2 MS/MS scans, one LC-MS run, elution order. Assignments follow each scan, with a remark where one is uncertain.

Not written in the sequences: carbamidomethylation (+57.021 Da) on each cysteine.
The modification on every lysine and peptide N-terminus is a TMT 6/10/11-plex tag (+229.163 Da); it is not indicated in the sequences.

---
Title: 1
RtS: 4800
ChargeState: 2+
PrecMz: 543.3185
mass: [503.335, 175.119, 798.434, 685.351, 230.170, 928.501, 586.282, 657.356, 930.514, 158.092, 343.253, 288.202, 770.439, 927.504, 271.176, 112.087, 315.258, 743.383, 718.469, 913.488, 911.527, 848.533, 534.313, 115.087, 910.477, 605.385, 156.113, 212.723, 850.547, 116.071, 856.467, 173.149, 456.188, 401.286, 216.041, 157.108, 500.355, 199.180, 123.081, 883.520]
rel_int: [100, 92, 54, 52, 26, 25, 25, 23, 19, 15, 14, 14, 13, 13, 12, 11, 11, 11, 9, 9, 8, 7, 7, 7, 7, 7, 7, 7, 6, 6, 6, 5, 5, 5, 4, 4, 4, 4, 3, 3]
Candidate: unidentified

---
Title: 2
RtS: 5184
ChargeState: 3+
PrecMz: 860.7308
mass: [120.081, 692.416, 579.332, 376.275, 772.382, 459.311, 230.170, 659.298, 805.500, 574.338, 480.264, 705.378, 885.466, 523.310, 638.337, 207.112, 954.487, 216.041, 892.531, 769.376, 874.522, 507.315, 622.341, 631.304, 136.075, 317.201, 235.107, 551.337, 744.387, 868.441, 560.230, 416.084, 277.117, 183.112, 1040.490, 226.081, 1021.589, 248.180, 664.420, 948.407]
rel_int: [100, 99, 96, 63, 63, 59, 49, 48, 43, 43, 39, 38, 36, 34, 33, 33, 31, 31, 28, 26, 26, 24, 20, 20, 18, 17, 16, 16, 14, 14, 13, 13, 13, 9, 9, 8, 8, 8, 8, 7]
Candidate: SYVILSFENNGDY[+79.9663]M[+15.9949]DMK
ID confidence: tentative
Alternative assignments: SYVILSFENNGDY[+79.9663]MDM[+15.9949]K - tentative
Assignments, assuming the first: 120.081 is imm F, 136.075 is imm Y, 207.112 is int. SF-CO, 216.041 is imm Y(ph), 230.170 is intact tag, 235.107 is int. SF, 277.117 is int. FE, 317.201 is b1, 376.275 is y1, 416.084 is int. GDY[+79.9663], 480.264 is b2, 507.315 is y2, 551.337 is a3, 579.332 is b3, 622.341 is y3, 664.420 is a4, 692.416 is b4, 705.378 is y4-CH4SO, 769.376 is y4, 805.500 is b5, 874.522 is b6-H2O, 892.531 is b6, 948.407 is y5-CH4SO, 1021.589 is b7-H2O

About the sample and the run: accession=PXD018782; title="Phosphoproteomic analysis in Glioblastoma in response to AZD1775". The sample was taken from Homo sapiens. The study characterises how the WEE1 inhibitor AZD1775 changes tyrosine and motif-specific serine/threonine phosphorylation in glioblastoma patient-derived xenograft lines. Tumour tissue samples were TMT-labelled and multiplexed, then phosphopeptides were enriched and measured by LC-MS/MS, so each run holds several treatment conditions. Conditions of this sample: strain: patient-derived xenograft line GBM12; material: glioblastoma xenograft tumour tissue; health: glioblastoma; method: TMT10plex labelling. Enzyme used for proteolysis: trypsin. Which fragmentation method? HCD.